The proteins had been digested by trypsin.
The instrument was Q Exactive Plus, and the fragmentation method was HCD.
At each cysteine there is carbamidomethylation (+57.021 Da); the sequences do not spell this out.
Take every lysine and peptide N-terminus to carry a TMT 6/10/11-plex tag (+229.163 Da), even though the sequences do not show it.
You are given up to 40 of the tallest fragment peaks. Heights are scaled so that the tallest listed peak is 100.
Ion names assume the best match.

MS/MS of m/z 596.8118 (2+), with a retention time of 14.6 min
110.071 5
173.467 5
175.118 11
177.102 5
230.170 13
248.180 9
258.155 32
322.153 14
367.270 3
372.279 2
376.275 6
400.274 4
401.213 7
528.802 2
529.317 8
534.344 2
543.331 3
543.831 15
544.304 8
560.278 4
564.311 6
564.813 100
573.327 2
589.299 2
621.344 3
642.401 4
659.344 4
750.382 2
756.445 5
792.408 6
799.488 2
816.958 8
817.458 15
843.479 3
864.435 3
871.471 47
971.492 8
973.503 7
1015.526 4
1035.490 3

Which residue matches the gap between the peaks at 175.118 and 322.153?
Delta = 147.035; match: methionine (M) with oxidation (residue mass 147.035).

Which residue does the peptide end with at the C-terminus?
R = arginine.

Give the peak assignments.
- y1 +R, 175.118
- y2 +M[Oxidation], 322.153
- b2 +GI, 400.274
- b3 +E, 529.317
- b4 +L, 642.401
- b5 +N, 756.445
- b6 +D, 871.471
- y2-CH4SO, 258.155
- a2, 372.279
- a6, 843.479
- parent-CH4SO^2, 564.813
- whole tag, 230.170

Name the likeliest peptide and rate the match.
GIELNDM[Oxidation]R 0.99